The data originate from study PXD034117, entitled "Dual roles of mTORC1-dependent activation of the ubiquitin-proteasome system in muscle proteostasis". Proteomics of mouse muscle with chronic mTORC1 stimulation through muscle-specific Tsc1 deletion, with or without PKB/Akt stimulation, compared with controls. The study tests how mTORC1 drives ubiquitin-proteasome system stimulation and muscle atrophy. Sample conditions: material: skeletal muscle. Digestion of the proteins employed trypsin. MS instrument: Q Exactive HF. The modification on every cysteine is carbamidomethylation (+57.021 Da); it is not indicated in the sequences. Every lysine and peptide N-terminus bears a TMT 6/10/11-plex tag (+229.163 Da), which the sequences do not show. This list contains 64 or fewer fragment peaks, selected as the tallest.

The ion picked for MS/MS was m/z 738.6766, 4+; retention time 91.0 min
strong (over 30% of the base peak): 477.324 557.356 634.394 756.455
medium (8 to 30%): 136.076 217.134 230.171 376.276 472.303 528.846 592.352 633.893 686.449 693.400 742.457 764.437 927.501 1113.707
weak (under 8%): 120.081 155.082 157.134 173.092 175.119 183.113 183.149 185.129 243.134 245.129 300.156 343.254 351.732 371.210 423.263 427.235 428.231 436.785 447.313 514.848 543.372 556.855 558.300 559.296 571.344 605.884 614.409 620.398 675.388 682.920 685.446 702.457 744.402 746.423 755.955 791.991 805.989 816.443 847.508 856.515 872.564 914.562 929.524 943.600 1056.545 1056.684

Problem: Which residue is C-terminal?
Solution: It is lysine (K).

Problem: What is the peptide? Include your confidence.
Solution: KDGLALGPGPFVTALEYATDTK (very high, 99%)

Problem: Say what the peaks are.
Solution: Imm-F at 120.081, Imm-Y at 136.076, internal-GP at 155.082, internal-LA-CO at 157.134, internal-TA at 173.092, internal-LA at 185.129, internal-PF-CO at 217.134, intact tag at 230.171, internal-LE at 243.134, internal-PF at 245.129, b2++ at 351.732, y1 at 376.276, b4++ at 436.785, b5++ at 472.303, y2 at 477.324, b6++ at 528.846, b7++ at 557.356, y3 at 592.352, b8++ at 605.884, b9++ at 634.394, y4-H2O at 675.388, b10++ at 682.920, y4 at 693.400, b2 at 702.457, b3-NH3 at 742.457, y5-H2O at 746.423, b11++ at 756.455, y5 at 764.437, b12++ at 805.989, b13-H2O++ at 847.508, b13++ at 856.515, b4 at 872.564, y6 at 927.501, b5 at 943.600, y7 at 1056.545, b6 at 1056.684, b7 at 1113.707
Probably co-isolated: ITVAALDAANLLASVPASQR [z=3] - y1 at 175.119, b3 at 543.372, y5 at 558.300, b4 at 614.409, b5 at 685.446, y7 at 744.402